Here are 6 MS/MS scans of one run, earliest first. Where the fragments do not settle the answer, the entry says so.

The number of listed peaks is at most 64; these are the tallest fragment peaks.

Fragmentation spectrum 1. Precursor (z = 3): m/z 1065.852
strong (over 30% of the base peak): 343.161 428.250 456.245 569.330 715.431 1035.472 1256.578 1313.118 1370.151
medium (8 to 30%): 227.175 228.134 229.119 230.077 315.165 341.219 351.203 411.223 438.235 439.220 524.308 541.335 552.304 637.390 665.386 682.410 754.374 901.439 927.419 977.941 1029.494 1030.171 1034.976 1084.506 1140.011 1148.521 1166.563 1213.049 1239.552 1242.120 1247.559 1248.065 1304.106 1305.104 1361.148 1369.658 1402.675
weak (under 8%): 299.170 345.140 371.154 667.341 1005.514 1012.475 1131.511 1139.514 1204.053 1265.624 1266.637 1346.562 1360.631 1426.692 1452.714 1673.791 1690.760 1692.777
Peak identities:
ion	m/z
internal LL	227.18
internal NL	228.13
b2+	229.12
internal DN	230.08
a3+	315.17
internal NLL	341.22
b3+	343.16
internal SEQ	345.14
y3+	351.20
a4+	428.25
y4+	438.24
b4-NH3+	439.22
b4+	456.25
a5+	541.34
b5-NH3+	552.30
b5+	569.33
b6-NH3+	665.39
y6+	667.34
b6+	682.41
y7+	754.37
y8+	901.44
y15++	927.42
y16++	977.94
y9-NH3+	1012.48
y9+	1029.49
y17++	1034.98
y17++ 13C	1035.47
y18++	1084.51
y19-H2O++	1139.51
y19-NH3++	1140.01
y19++	1148.52
y10+	1166.56
y20-H2O++	1204.05
y20++	1213.05
y21-H2O++	1247.56
y21-NH3++	1248.07
y21++	1256.58
y11+	1265.62
y11+ 13C	1266.64
y22-H2O++	1304.11
y22++	1313.12
y23-H2O++	1360.63
y23-NH3++	1361.15
y23++	1369.66
b23-NH3++	1370.15
y12+	1402.68
y14+	1690.76
Peptide call: LDNLLLSEQVNTYC[Carbamidomethyl]QHVHQFSTQSFGK selected as M+2 (prob. 0.99)
Molecular formula: C140H213N39O45S
Intensity explained: 84%
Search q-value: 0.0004

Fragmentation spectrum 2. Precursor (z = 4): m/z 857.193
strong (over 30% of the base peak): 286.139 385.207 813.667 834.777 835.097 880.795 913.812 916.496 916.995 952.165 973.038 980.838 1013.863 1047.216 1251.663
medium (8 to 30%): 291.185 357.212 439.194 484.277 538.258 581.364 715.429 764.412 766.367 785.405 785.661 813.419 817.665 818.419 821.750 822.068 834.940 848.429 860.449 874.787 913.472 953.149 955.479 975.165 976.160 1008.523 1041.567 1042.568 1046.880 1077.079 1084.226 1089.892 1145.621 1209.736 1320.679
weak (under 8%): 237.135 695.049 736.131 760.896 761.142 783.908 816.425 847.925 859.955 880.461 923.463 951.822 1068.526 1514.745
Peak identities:
ion	m/z
internal VH	237.14
b3+	286.14
y4++	291.19
a4+	357.21
b4+	385.21
internal SDVH	439.19
b5+	484.28
y4+	581.36
b8+	785.41
y13++	816.43
y21+++	834.78
y14++	859.96
y14++ 13C	860.45
y22+++	880.46
y22+++ 13C	880.80
y23+++	913.47
y23+++ 13C	913.81
y15++	916.50
y15++ 13C	917.00
y24+++	951.82
y24+++ 13C	952.17
y16++	973.04
y25+++	980.84
y26+++	1013.86
y17++	1041.57
y27+++	1046.88
y27+++ 13C	1047.22
y18++	1077.08
y28+++	1089.89
y19++	1145.62
y21++	1251.66
b24-NH3++	1320.68
Peptide call: GVEVVSDVHPDHAHILSYQALEFLADLHRR selected as M+2 (prob. 0.99)
Molecular formula: C153H235N45O45
Intensity explained: 68%
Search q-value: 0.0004

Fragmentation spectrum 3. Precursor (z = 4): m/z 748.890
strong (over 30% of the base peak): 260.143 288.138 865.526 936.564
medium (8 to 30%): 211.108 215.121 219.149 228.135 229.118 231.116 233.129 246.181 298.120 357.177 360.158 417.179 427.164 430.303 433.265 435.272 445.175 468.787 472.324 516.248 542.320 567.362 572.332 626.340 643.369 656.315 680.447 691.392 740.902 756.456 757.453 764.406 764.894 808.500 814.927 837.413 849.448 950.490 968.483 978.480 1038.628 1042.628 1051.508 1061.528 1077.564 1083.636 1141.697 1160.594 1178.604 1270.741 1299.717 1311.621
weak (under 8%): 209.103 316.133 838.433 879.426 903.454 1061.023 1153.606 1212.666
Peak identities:
ion	m/z
internal AH	209.10
internal VE-H2O	211.11
internal VE	229.12
y2+	246.18
a2+	260.14
b2+	288.14
internal PMS-H2O	298.12
internal PMS	316.13
b3+	417.18
y4+	430.30
y8++	433.27
internal IHAI	435.27
internal PMSE	445.18
y9++	468.79
b4+	516.25
y10++	542.32
y5+	567.36
y6+	680.45
y14++	764.41
y7+	808.50
y15++	814.93
y8+	865.53
y9+	936.56
y10+	1083.64
y11+	1212.67
y12+	1299.72
Peptide call: [Carbamidomethyl]-MVEVLAEEAHVVTPMSEFAGQIHAIVK (prob. 0.60); alternatively MVE[Carbamidomethyl]VLAEEAHVVTPMSEFAGQIHAIVK (prob. 0.05)

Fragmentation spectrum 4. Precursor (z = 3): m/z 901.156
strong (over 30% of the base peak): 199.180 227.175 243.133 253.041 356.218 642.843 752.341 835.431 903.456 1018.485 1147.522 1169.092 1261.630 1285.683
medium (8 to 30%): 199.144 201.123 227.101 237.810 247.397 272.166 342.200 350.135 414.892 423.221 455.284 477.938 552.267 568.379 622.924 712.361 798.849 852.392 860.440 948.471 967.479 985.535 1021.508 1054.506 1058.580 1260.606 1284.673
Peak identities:
ion	m/z
a2+	199.18
b2+	227.18
internal LEV	342.20
b3+	356.22
b4+	455.28
b5+	568.38
y8+	903.46
y9+	1018.49
y10+	1147.52
y11+	1260.61
y23-NH3++	1284.67
Peptide call: ILEVLGPTQLFNLLEDPDTNVVMK selected as M+3 (prob. 0.90)
Molecular formula: C122H200N28O38S
Intensity explained: 38%
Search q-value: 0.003

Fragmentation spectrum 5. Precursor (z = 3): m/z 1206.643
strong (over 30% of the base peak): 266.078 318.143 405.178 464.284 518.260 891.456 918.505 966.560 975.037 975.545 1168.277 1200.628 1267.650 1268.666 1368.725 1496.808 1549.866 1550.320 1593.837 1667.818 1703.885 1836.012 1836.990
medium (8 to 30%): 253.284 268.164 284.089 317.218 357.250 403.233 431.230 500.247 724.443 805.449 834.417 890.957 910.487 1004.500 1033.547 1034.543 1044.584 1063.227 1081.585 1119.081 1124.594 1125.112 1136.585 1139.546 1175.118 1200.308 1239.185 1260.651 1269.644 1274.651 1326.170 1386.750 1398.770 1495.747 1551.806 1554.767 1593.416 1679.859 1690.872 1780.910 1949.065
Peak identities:
ion	m/z
b3+	268.16
y3+	317.22
internal PGY	318.14
a4+	403.23
internal PGYS	405.18
b4+	431.23
y4+	464.28
b5-H2O+	500.25
b5+	518.26
y6+	724.44
y13++	805.45
b15++	834.42
b16++	890.96
b16++ 13C	891.46
y15++	918.51
y8+	966.56
y16++	975.04
y16++ 13C	975.55
y9+	1081.59
b20++	1124.59
b10+	1139.55
y30+++	1168.28
b21++	1175.12
parent-NH3+++	1200.31
y21++	1239.19
b11+	1267.65
y11+	1368.73
y12+	1496.81
b15+	1667.82
b16+	1780.91
y15+	1836.01
y16+	1949.07
Peptide call: LPGYSPETFFKLTADLPELKTWDLEFLFGIK selected as M+2 (prob. 0.99)
Molecular formula: C176H259N35O47
Intensity explained: 55%
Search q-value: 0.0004

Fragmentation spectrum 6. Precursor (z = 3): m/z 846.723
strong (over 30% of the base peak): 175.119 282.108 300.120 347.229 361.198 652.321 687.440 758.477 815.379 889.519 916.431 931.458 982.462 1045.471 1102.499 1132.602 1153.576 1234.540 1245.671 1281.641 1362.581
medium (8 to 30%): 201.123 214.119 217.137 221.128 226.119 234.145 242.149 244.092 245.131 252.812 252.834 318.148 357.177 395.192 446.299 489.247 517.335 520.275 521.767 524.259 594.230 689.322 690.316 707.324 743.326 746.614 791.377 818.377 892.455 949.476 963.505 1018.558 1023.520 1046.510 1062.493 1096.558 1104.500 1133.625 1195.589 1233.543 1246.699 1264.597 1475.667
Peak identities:
ion	m/z
y1+	175.12
y4-NH3++	318.15
y2+	361.20
y3+	524.26
y4+	652.32
b6+	690.32
y5+	815.38
b7+	818.38
y6+	916.43
b8+	931.46
y7+	1045.47
b9+	1062.49
y8+	1102.50
y9+	1233.54
y9+ 13C	1234.54
y10+	1362.58
y11+	1475.67
Peptide call: TDC[Carbamidomethyl]SLLQLMLEMGETYQYWR selected as M+1 (prob. 0.99)
Molecular formula: C111H169N27O35S3
Intensity explained: 37%
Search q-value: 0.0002

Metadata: The sample was prepared from Nematostella vectensis. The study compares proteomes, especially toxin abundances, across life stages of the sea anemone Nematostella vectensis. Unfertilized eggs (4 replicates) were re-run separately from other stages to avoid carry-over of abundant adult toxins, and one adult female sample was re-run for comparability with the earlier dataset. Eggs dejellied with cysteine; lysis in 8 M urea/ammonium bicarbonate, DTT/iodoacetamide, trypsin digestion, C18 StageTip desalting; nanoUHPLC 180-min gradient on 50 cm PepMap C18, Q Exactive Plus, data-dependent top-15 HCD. The protease here was trypsin. Fragment ions were generated by HCD.